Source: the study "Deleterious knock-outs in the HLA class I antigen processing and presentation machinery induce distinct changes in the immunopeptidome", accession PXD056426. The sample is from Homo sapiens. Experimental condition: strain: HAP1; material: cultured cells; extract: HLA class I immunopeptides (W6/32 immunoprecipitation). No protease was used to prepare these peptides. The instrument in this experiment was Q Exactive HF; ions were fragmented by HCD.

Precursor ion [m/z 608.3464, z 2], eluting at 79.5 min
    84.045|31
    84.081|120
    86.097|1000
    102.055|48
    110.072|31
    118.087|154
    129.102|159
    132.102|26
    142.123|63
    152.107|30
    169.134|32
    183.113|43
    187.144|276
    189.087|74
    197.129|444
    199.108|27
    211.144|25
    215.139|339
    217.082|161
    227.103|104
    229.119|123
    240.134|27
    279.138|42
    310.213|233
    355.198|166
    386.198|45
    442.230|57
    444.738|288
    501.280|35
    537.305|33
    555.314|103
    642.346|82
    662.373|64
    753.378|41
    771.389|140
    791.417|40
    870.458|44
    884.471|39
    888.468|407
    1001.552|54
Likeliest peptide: LTLPEKSLSEV, high, 99%
Modifications: none; Calculated monoisotopic mass: 1214.6758 Da; Cleavages seen: 5 of 10; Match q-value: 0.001; Source protein: Zinc finger and SCAN domain-containing protein 29 (ZSCAN29, Q8IWY8); Location: 628-638; Taxon: Homo sapiens; Measured neutral mass: 1214.678 Da; Residues the ladder does not order: L1-T2, K6-E10
Peak labels:
    84.045|31 [Imm-E-H2O]
    84.081|120 [Imm-K-NH3]
    86.097|1000 [Imm-L/I]
    102.055|48 [Imm-E]
    110.072|31 [none]
    118.087|154 [y1+]
    129.102|159 [none]
    132.102|26 [none]
    142.123|63 [none]
    152.107|30 [none]
    169.134|32 [none]
    183.113|43 [none]
    187.144|276 [a2+]
    189.087|74 [internal SE-CO]
    197.129|444 [b2-H2O+]
    199.108|27 [internal PE-CO]
    211.144|25 [internal LP]
    215.139|339 [b2+]
    217.082|161 [internal SE]
    227.103|104 [internal PE]
    229.119|123 [y2-H2O+]
    240.134|27 [none]
    279.138|42 [none]
    310.213|233 [b3-H2O+]
    355.198|166 [internal PEK]
    386.198|45 [none]
    442.230|57 [internal PEKS]
    444.738|288 [y8++]
    501.280|35 [y9++]
    537.305|33 [none]
    555.314|103 [internal PEKSL]
    642.346|82 [internal PEKSLS]
    662.373|64 [y6+]
    753.378|41 [none]
    771.389|140 [none]
    791.417|40 [y7+]
    870.458|44 [y8-H2O+]
    884.471|39 [none]
    888.468|407 [y8+]
    1001.552|54 [y9+]